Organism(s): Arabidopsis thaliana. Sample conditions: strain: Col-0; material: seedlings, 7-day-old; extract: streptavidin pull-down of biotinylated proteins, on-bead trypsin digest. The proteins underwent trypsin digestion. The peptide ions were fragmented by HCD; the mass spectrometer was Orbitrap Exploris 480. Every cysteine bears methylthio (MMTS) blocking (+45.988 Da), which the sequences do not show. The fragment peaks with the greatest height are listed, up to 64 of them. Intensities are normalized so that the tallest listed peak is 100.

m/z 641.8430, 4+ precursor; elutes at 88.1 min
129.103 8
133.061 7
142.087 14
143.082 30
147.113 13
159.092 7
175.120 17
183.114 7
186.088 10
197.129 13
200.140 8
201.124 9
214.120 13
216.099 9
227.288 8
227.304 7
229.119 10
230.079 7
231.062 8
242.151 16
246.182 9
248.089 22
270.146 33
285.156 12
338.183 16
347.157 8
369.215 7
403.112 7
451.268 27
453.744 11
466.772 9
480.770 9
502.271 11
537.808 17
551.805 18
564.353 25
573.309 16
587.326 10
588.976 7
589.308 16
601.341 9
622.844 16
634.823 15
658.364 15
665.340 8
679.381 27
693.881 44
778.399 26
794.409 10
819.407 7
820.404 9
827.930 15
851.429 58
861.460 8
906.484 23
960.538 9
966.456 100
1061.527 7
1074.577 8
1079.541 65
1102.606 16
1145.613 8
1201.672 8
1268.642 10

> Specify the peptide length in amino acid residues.
Residue count: 24.

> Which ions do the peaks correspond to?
{"y1": 175.120, "y2": 338.183, "y3": 451.268, "y4": 564.353, "y5": 679.381, "y6": 794.409, "y7": 851.429, "y8": 966.456, "y9": 1079.541, "b2": 143.082, "b3": 242.151, "b9": 906.484, "b9++": 453.744, "b10++": 502.271, "b11": 1102.606, "b11++": 551.805, "b12": 1201.672, "b12++": 601.341, "b13++": 658.364, "b14++": 693.881, "y9-H2O": 1061.527, "internal NA": 186.088, "internal PV": 197.129, "internal ID-CO": 201.124, "internal VN": 214.120, "internal ID": 229.119, "internal DD": 231.062, "internal VNA": 285.156, "internal DGDD": 403.112}

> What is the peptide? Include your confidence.
AAVSALQHQPVVNAVIDGDDIIYR 99%

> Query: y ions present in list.
y1, y2, y3, y4, y5, y6, y7, y8 and y9.

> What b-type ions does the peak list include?
b2, b3, b9, b10, b11, b12, b13 and b14.

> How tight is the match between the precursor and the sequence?
Calculation gives m/z 641.8421, hence an error of +1.3 ppm.

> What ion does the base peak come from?
m/z 966.456, ion y8, the last 8 residues (DGDDIIYR), charge 1+.